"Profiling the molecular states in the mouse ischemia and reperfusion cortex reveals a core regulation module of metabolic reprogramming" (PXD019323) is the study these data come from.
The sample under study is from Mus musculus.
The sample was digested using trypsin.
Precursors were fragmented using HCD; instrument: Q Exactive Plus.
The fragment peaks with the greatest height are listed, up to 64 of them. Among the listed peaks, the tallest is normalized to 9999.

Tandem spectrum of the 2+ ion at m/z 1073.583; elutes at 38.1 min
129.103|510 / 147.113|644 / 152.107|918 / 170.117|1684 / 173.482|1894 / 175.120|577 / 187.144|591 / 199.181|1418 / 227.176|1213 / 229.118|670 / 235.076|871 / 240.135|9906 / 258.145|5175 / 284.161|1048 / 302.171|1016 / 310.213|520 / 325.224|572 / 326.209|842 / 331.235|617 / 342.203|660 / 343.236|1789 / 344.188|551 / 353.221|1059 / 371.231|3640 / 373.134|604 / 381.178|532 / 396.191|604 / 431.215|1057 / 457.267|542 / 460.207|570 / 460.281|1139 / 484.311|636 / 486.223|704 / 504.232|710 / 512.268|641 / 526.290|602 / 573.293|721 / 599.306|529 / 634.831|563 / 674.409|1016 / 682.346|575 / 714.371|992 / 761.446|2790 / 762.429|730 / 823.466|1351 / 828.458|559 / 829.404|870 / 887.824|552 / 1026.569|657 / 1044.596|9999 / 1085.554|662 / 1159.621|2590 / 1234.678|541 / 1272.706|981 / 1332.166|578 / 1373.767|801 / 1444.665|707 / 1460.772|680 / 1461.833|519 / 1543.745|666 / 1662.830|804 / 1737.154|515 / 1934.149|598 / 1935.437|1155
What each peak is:
y1-H2O	129.103
y1	147.113
internal LL-CO	199.181
internal LL	227.176
internal ID	229.118
b3-H2O	240.135
b3	258.145
internal PSV	284.161
internal SK(hib)	302.171
y3	331.235
internal LID	342.203
a4	343.236
b4-H2O	353.221
b4	371.231
internal SK(hib)E	431.215
internal K(hib)EL	457.267
y4	460.281
b5	484.311
y5	674.409
internal PSVSK(hib)E	714.371
y6	761.446
y9-H2O	1026.569
y9	1044.596
y10	1159.621
y11	1272.706
y12	1373.767
y13	1460.772
y15	1662.830
Peptide call: GSLLIDSSTIDPSVSK(hib)ELAK, probability 90%
Mods: hydroxyisobutyrylation on K16
Formula: C93H160N22O35
Calculated mass: 2145.1416 Da
Cleavages seen: 13 of 19
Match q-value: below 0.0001
Source protein: 3-hydroxyisobutyrate dehydrogenase, mitochondrial (Hibadh, Q99L13)
Position in protein: 125-144
Protein's organism: Mus musculus
Stretches of unproven order: G1-L3, D6-S7, P12-V14, L18-A19